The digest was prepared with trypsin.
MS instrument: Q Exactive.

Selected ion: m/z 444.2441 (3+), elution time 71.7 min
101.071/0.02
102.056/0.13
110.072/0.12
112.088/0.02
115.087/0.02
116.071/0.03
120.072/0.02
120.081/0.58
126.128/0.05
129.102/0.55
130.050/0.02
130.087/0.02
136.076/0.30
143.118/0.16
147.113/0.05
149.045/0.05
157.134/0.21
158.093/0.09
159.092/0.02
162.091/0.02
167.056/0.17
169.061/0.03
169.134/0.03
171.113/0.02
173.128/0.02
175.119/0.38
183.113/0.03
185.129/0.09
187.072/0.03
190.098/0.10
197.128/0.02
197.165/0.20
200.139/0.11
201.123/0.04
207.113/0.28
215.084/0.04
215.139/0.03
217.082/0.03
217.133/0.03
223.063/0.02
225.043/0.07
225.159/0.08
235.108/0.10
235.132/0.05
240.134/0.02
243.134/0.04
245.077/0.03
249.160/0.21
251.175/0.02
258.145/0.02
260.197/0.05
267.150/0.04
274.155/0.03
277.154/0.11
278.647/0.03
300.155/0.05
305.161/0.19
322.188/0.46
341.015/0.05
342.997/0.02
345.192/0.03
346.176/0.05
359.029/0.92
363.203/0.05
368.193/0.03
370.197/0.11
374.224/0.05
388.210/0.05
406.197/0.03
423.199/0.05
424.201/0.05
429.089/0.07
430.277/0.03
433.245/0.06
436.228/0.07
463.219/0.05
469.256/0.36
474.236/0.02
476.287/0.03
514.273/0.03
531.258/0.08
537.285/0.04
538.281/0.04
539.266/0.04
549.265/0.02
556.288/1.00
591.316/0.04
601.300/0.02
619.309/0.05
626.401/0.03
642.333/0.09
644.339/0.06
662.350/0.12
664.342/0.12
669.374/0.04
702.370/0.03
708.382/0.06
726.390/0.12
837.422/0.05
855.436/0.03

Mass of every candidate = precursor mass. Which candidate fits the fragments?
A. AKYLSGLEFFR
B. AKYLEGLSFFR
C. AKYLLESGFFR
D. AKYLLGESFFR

B = AKYLEGLSFFR.

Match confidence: near certain
Labelled peaks:
  175.119 y1
  322.188 y2
  469.256 y3
  235.132 y3^2
  556.288 y4
  278.647 y4^2
  669.374 y5
  726.390 y6
  855.436 y7
  200.139 b2
  363.203 b3
  476.287 b4
  662.350 b6
  158.093 y1-NH3
  305.161 y2-NH3
  538.281 y4-H2O
  539.266 y4-NH3
  708.382 y6-H2O
  837.422 y7-H2O
  183.113 b2-NH3
  345.192 b3-H2O
  346.176 b3-NH3
  644.339 b6-H2O
  143.118 int GL-CO
  169.061 int EG-H2O
  171.113 int GL
  173.128 int LS-CO
  187.072 int EG
  201.123 int LS
  207.113 int SF-CO
  215.139 int LE-CO
  235.108 int SF
  240.134 int GLS-H2O
  243.134 int LE
  249.160 int YL-CO
  258.145 int GLS
  277.154 int YL
  300.155 int LEG
  406.197 int YLE
  463.219 int YLEG
  102.056 immonium E
  112.088 immonium R-NH3
  120.081 immonium F
  136.076 immonium Y